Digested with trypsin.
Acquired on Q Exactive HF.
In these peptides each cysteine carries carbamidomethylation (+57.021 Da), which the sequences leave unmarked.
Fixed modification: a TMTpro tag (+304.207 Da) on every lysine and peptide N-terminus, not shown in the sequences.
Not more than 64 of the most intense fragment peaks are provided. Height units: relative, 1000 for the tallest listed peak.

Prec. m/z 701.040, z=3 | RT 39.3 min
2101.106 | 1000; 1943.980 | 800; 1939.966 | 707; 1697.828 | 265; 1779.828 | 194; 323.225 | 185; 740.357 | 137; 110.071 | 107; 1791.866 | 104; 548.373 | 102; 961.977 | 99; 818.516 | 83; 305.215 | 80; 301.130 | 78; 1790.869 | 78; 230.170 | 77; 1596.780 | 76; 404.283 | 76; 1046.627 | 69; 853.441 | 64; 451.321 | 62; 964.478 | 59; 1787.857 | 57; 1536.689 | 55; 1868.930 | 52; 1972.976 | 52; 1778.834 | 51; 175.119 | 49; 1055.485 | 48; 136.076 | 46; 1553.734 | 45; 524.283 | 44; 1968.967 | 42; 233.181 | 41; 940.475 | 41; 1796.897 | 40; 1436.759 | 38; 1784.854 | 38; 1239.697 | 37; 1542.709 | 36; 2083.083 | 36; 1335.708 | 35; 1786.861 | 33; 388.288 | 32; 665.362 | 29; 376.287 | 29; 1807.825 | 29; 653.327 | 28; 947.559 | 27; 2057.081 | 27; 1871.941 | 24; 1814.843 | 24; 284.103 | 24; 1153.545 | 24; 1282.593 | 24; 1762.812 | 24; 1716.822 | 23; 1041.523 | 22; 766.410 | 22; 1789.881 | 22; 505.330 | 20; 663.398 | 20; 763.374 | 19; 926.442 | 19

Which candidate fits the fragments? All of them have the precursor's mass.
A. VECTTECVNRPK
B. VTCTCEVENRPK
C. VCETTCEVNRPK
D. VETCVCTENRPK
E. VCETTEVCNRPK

B
Counting the matched b and y ions gives 6 for A, 16 for B, 8 for C, 7 for D and 6 for E.

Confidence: firm
Peak identities:
305.215: cleaved tag
376.287: a1+
404.283: b1+
451.321: y1+
505.330: b2+
548.373: y2+
665.362: b3+
766.410: b4+
818.516: y4+
926.442: b5+
947.559: y5+
1046.627: y6+
1055.485: b6+
1335.708: y8+
1436.759: y9+
1553.734: b10+
1596.780: y10+
1697.828: y11+
2101.106: precursor+